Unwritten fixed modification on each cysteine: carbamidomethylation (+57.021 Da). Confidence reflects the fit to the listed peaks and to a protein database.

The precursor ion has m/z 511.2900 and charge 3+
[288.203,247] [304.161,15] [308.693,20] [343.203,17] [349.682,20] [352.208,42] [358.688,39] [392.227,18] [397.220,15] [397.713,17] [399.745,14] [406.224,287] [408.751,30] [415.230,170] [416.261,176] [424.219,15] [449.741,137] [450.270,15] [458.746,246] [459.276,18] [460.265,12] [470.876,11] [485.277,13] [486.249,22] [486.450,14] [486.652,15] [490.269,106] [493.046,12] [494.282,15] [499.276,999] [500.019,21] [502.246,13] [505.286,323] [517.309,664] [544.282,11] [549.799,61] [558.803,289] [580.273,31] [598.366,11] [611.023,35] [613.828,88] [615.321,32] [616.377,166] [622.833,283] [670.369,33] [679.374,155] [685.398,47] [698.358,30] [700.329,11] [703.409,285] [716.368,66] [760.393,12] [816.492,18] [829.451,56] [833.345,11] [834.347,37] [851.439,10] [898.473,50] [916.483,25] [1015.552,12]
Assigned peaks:
288.203,y(2) +LR
416.261,y(3) +Q
517.309,y(4) +T
616.377,y(5) +V
308.693,y(5)^2
703.409,y(6) +S
352.208,y(6)^2
816.492,y(7) +L
408.751,y(7)^2
459.276,y(8)^2 +T
544.282,b(5)
615.321,b(6) +A
716.368,b(7) +T
358.688,b(7)^2
829.451,b(8) +L
415.230,b(8)^2
916.483,b(9) +S
458.746,b(9)^2
1015.552,b(10) +V
558.803,b(11)^2 +T
622.833,b(12)^2 +Q
679.374,b(13)^2 +L
598.366,y(5)-H2O
685.398,y(6)-H2O
343.203,y(6)-H2O^2
399.745,y(7)-H2O^2
450.270,y(8)-H2O^2
698.358,b(7)-H2O
349.682,b(7)-H2O^2
406.224,b(8)-H2O^2
898.473,b(9)-H2O
449.741,b(9)-H2O^2
499.276,b(10)-H2O^2
549.799,b(11)-H2O^2
613.828,b(12)-H2O^2
670.369,b(13)-H2O^2
505.286,prec-H2O^3
Peptide call: RAQSTATLSVTQLR (prob. 99%)
PTMs: none; Error: +0.2 ppm; Explained intensity: 92%; Backbone bonds with an ion: 9 of 13; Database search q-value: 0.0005

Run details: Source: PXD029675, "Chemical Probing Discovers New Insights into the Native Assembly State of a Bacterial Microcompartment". Taxonomy: Salmonella enterica subsp. enterica serovar Typhimurium str. LT2. Sample conditions: strain: LT2; treatment: DSSO cross-linker. For digestion, trypsin was used. Fragmentation was carried out by CID, with Orbitrap Fusion Lumos as the instrument.